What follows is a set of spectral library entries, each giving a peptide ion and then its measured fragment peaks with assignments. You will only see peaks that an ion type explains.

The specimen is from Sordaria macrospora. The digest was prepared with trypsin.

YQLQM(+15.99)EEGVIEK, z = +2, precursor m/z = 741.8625
102.054 , 28 [imm(E)]
129.102 , 199 [y1-H2O]
130.086 , 77 [y1-NH3]
136.076 , 999 [imm(Y)]
147.113 , 186 [y1]
225.124 , 28 [int. IE-H2O]
242.150 , 94 [int. QL]
243.132 , 37 [int. IE]
258.145 , 153 [y2-H2O]
264.135 , 30 [a2]
275.102 , 226 [b2-NH3]
276.154 , 168 [y2]
292.129 , 966 [b2]
389.188 , 34 [int. LQM(+15.99)]
389.239 , 208 [y3]
405.214 , 108 [b3]
488.307 , 23 [y4]
530.747 , 23 [y9-H2O 2+]
545.330 , 146 [y5]
596.300 , 22 [y10 2+]
662.303 , 21 [b5-H2O]
674.374 , 61 [y6]
803.408 , 134 [y7]
886.454 , 45 [y8-CH4SO]
950.449 , 248 [y8]
1061.480 , 108 [y9-NH3]
1127.592 , 79 [y10-CH4SO]
1191.592 , 155 [y10]
P(correct): 0.99

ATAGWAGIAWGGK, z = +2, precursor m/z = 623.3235
86.096 , 347 [imm(L/I)]
101.071 , 23 [int. AG-CO]
129.065 , 21 [int. AG]
129.102 , 229 [y1-H2O]
130.086 , 71 [y1-NH3]
145.097 , 237 [a2]
147.112 , 115 [y1]
155.082 , 416 [b2-H2O]
159.091 , 433 [imm(W)]
173.092 , 235 [b2]
185.128 , 24 [int. IA]
204.134 , 75 [y2]
212.102 , 25 [int. TAG-H2O]
226.118 , 252 [b3-H2O]
230.113 , 59 [int. TAG]
242.150 , 43 [int. AGI]
244.110 , 123 [int. GW]
244.132 , 24 [b3]
258.124 , 31 [int. WA]
261.156 , 370 [y3]
283.140 , 57 [b4-H2O]
301.150 , 119 [b4]
313.187 , 54 [int. AGIA]
315.144 , 182 [int. AGW]
372.168 , 39 [int. GWAG]
386.182 , 85 [int. AGWA]
447.235 , 404 [y4]
459.236 , 147 [a5]
464.742 , 22 [y9-NH3 2+]
469.217 , 86 [b5-H2O]
487.227 , 79 [b5]
518.272 , 382 [y5]
540.253 , 50 [b6-H2O]
558.264 , 34 [b6]
614.808 , 24 [prec-NH3 2+]
631.352 , 69 [y6]
688.379 , 808 [y7]
759.415 , 999 [y8]
945.495 , 201 [y9]
1002.511 , 389 [y10]
1073.557 , 234 [y11]
P(correct): 0.99

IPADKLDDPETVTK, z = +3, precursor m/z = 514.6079
116.071 , 17 [y2-NH3 2+]
129.102 , 344 [y1-H2O]
130.087 , 95 [y1-NH3]
141.102 , 107 [int. PA-CO]
147.113 , 157 [y1]
169.098 , 81 [int. PA]
173.128 , 21 [int. TV-CO]
183.149 , 72 [a2]
199.108 , 18 [int. PE-CO]
201.123 , 18 [int. TV]
211.144 , 60 [b2]
227.103 , 60 [int. PE]
230.150 , 70 [y2-H2O]
244.129 , 96 [int. DK]
248.161 , 296 [y2]
284.125 , 135 [int. PAD]
310.140 , 53 [int. PET-H2O]
315.166 , 33 [int. ADK]
328.149 , 57 [int. PET]
337.690 , 84 [y6 2+]
347.229 , 62 [y3]
357.214 , 31 [int. DKL]
412.219 , 137 [int. PADK]
427.217 , 33 [int. PETV]
428.250 , 46 [int. ADKL]
448.277 , 171 [y4]
472.241 , 44 [int. DKLD]
476.915 , 74 [y13 3+]
507.294 , 79 [b5-H2O]
525.304 , 105 [b5]
528.268 , 34 [int. PETVT]
559.310 , 14 [y5-H2O]
573.306 , 40 [y10 2+]
577.319 , 73 [y5]
630.820 , 51 [y11 2+]
640.332 , 138 [int. PADKLD]
656.367 , 64 [y6-H2O]
666.343 , 116 [y12 2+]
674.372 , 999 [y6]
705.860 , 17 [y13-H2O 2+]
789.398 , 169 [y7]
904.429 , 366 [y8]
1017.510 , 320 [y9]
1145.596 , 47 [y10]
1260.622 , 40 [y11]
1428.723 , 336 [y13]
P(correct): 0.99

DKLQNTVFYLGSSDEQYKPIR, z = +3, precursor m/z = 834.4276
201.122 , 11 [int. TV]
216.098 , 24 [int. NT]
226.118 , 161 [b2-H2O]
242.150 , 32 [int. LQ]
244.129 , 135 [b2]
247.144 , 17 [int. VF]
283.143 , 42 [int. FY-CO]
297.155 , 20 [int. NTV-H2O]
311.139 , 37 [int. FY]
315.167 , 38 [int. NTV]
339.202 , 114 [b3-H2O]
357.214 , 103 [b3]
368.228 , 17 [y3-NH3]
385.255 , 478 [y3]
410.207 , 15 [int. VFY]
458.253 , 22 [y7-H2O 2+]
467.260 , 37 [y7 2+]
468.246 , 27 [b4-NH3]
485.275 , 23 [b4]
513.350 , 151 [y4]
599.313 , 24 [b5]
676.414 , 181 [y5]
683.342 , 22 [b6-NH3]
700.365 , 21 [b6]
781.414 , 32 [b7-H2O]
782.406 , 52 [b7-NH3]
787.445 , 15 [y6-NH3]
799.428 , 155 [b7]
804.475 , 100 [y6]
843.419 , 13 [y14-NH3 2+]
915.511 , 15 [y7-H2O]
928.477 , 25 [b8-H2O]
929.482 , 71 [b8-NH3]
933.520 , 131 [y7]
946.496 , 240 [b8]
1000.500 , 14 [y17-NH3 2+]
1048.542 , 185 [y8]
1064.527 , 25 [y18-NH3 2+]
1091.542 , 15 [b9-H2O]
1092.531 , 55 [b9-NH3]
1109.564 , 191 [b9]
1120.554 , 28 [y19-H2O 2+]
1135.576 , 237 [y9]
1204.604 , 30 [y10-H2O]
1222.609 , 213 [y10]
1261.605 , 36 [y11-H2O]
1262.608 , 43 [y11-NH3]
1279.630 , 999 [y11]
1392.709 , 361 [y12]
1555.762 , 275 [y13]
1702.831 , 223 [y14]
P(correct): 0.99